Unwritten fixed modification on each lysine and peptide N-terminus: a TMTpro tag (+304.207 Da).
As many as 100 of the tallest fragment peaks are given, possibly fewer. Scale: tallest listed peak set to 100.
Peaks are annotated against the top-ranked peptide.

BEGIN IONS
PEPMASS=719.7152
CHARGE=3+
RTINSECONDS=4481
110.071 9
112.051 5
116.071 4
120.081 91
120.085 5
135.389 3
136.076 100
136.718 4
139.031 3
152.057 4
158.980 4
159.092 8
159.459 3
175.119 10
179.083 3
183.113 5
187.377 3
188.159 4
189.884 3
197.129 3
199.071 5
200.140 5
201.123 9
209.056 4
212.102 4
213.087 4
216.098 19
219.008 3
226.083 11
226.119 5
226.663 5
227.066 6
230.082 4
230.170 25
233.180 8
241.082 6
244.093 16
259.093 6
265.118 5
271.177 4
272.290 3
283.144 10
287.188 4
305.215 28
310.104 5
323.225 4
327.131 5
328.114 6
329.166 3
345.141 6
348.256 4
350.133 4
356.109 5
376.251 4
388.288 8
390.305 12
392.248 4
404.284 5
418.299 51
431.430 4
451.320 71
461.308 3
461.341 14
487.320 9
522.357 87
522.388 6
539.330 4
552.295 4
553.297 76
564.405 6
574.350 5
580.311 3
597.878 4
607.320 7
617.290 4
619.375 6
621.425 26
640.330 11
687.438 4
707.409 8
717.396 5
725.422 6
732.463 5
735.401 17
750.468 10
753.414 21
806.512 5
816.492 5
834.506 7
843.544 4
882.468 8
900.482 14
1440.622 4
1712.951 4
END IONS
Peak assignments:
- y1, 451.320
- y2, 522.357
- y3, 621.425
- y4, 750.468
- b1, 418.299
- b2, 553.297
- b3, 640.330
- b4, 753.414
- b5, 900.482
- y4-H2O, 732.463
- b4-H2O, 735.401
- b5-H2O, 882.468
- a1, 390.305
- a4, 725.422
- internal SL-H2O, 183.113
- internal SL, 201.123
- internal TN, 216.098
- internal NE-H2O, 226.083
- internal EE-H2O, 241.082
- internal NE, 244.093
- internal EE, 259.093
- internal YT, 265.118
- internal TNE-H2O, 327.131
- internal TNE, 345.141
- imm F, 120.081
- imm Y, 136.076
- whole tag, 305.215
Matches: {"LC[Dioxidation]SLFYTNEEVAK": "90%"}
Modifications: dioxidation on C2
Calculated monoisotopic mass: 2156.1321 Da
Precursor mass error: -3.8 ppm
Explained intensity: 67%
Bond coverage: 9 of 12
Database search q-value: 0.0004
Source protein: Matrin-3 (MATR3, P43243)
Organism: Homo sapiens
Precursor neutral mass: 2156.124 Da

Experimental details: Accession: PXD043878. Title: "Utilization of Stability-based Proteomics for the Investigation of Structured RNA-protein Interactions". The sample is from Homo sapiens. Experimental condition: strain: LNCaP; material: nuclear lysate. The enzyme used for digestion was trypsin. Tandem mass spectra were obtained on Orbitrap Exploris 480 by means of HCD fragmentation.